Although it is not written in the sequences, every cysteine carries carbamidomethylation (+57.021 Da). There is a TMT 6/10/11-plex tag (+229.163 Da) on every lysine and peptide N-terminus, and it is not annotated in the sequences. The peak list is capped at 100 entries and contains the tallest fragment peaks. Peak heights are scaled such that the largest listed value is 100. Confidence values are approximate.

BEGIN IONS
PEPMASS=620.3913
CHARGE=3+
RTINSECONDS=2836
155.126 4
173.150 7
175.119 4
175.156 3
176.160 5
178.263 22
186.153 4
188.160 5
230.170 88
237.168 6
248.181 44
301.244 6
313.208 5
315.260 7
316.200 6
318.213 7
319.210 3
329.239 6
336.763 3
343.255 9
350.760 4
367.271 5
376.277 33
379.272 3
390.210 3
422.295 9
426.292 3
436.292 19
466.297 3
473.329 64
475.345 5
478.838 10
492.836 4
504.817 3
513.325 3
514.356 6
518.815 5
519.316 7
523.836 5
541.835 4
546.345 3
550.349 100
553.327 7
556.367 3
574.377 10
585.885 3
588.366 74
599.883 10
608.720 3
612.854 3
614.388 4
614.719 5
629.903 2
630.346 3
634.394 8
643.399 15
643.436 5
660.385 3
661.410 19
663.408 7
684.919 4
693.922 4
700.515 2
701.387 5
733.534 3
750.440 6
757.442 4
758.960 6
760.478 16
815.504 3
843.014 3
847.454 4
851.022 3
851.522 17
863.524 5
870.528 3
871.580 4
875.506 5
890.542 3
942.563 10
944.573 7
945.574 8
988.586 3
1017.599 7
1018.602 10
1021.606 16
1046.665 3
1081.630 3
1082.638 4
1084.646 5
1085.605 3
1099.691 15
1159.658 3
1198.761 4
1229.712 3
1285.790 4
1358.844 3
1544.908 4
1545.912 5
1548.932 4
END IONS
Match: IKGNLDVSTPK
Assignment confidence: secure, 99%
Molecular formula: C75[13C]12H150N17[15N]3O23
Calculated mass: 1858.1496 Da
Precursor mass error: +1.3 ppm
Intensity explained: 52%
Cleavages seen: 10 of 10
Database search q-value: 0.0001
Observed mass: 1858.152 Da
Order taken from the database: none
Peak labels: 376.28 -> y1+ +K, 473.33 -> y2+ +P, 237.17 -> y2++, 574.38 -> y3+ +T, 661.41 -> y4+ +S, 760.48 -> y5+ +V, 875.51 -> y6+ +D, 988.59 -> y7+ +L, 1159.66 -> y9+ +GN, 758.96 -> y10++ +K, 343.26 -> b1+ +I, 700.52 -> b2+ +K, 350.76 -> b2++, 379.27 -> b3++ +G, 871.58 -> b4+ +N, 436.29 -> b4++, 492.84 -> b5++ +L, 1099.69 -> b6+ +D, 550.35 -> b6++, 1198.76 -> b7+ +V, 599.88 -> b7++, 1285.79 -> b8+ +S, 643.40 -> b8++, 693.92 -> b9++ +T, 556.37 -> y3-H2O+, 1085.61 -> y8-NH3+, 750.44 -> y10-NH3++, 541.84 -> b6-NH3++, 634.39 -> b8-H2O++, 684.92 -> b9-H2O++, 315.26 -> a1+, 614.39 -> parent-H2O+++, 614.72 -> parent-NH3+++, 230.17 -> tag ion

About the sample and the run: This one is from Cricetulus griseus. The study compares the proteomes of antibody-producing Chinese hamster lung (CHL-YN) cells, antibody-producing CHO-K1 cells and Chinese hamster lung tissue. The aim is to find which features of the fast-growing CHL-YN host come from the tissue and which are unique to the cell line. Biological triplicates of each group were TMT10plex-labelled, pooled and fractionated into 24 fractions, so each run holds all groups. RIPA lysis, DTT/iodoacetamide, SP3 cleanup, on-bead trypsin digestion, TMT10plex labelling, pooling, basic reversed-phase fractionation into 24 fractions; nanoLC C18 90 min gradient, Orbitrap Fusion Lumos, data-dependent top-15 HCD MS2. Sample details: tmt channels: CHO-K1-IgG cells, CHL-YN-IgG cells, lung tissue (triplicates); fraction: 24. Protein cleavage by trypsin. MS/MS on Orbitrap Fusion Lumos, fragmentation by HCD.